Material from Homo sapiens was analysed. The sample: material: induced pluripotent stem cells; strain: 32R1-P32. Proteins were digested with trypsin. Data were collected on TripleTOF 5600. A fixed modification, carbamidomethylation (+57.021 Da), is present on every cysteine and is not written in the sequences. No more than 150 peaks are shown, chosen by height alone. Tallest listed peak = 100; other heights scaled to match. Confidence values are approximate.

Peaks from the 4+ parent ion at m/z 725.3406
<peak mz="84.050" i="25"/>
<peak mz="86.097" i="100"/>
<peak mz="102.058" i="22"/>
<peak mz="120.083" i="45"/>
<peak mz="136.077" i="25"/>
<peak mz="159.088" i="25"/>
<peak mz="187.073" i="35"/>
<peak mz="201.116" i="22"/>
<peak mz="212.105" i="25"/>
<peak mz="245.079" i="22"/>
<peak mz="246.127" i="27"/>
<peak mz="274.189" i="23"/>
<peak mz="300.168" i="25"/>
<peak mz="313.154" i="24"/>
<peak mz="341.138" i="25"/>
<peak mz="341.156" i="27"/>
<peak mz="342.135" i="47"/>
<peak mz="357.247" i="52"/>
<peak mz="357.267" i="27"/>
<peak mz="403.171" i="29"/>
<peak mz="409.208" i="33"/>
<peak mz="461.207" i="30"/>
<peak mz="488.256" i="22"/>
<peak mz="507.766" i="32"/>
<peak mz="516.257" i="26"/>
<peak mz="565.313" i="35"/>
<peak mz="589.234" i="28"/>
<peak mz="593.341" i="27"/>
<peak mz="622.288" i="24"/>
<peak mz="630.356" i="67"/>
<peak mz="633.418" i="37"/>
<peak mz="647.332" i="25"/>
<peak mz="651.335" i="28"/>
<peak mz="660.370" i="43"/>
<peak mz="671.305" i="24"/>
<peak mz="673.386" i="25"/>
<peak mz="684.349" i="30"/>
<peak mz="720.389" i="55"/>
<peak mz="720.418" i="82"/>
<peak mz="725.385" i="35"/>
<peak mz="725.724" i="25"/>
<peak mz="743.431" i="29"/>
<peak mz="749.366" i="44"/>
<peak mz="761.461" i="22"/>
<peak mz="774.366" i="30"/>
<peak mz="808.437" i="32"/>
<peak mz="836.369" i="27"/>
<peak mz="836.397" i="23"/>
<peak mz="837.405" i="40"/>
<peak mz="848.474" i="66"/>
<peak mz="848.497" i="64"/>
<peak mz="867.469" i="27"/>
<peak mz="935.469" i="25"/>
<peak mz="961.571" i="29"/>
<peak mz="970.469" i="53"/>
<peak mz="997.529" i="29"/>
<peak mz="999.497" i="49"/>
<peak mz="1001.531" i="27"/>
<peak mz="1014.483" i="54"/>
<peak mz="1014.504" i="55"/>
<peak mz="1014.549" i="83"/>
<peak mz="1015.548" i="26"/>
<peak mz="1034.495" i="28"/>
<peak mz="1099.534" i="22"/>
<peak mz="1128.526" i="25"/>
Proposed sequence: DALECLEQAEEIIQQEHSDKEEVR (confidence 90%)
Molecular formula: C119H192N34O48S
Monoisotopic mass: 2897.3349 Da
Error: -0.6 ppm
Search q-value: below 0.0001
Protein: Interferon-induced protein with tetratricopeptide repeats 5 (IFIT5, Q13325)
Peak annotations:
274.189,y2
660.370,y5
999.497,y8
1128.526,y9
749.366,y12^2+
970.469,y16^2+
1034.495,y17^2+
187.073,b2
589.234,b5
86.097,L/I immonium